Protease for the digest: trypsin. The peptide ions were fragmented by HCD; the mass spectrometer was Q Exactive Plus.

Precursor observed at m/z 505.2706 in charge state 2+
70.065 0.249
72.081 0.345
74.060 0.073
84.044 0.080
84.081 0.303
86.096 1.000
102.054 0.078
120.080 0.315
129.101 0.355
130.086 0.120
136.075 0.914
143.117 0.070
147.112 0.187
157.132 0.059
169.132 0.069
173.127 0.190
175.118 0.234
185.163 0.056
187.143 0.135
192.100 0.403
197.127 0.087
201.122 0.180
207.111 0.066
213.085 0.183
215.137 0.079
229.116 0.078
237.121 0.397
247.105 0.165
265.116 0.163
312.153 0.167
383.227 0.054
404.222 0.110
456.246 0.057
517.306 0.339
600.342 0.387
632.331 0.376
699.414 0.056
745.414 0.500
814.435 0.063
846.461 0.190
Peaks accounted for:
175.118	y1+
404.222	y3+
517.306	y4+
632.331	y5+
745.414	y6+
846.461	y7+
265.116	b2+
247.105	b2-H2O+
237.121	a2+
187.143	int(TL-CO)
197.127	int(TL-H2O)
201.122	int(LD-CO)
215.137	int(TL)
229.116	int(LD)
74.060	imm T
84.044	imm Q-NH3
86.096	imm L/I
136.075	imm Y
Top hit: YTLDLTQR
Assignment confidence: 0.99
Also possible: none found
PTMs: none | Formula: C44H72N12O15 | Explained intensity: 57% | Cleavages seen: 6 of 7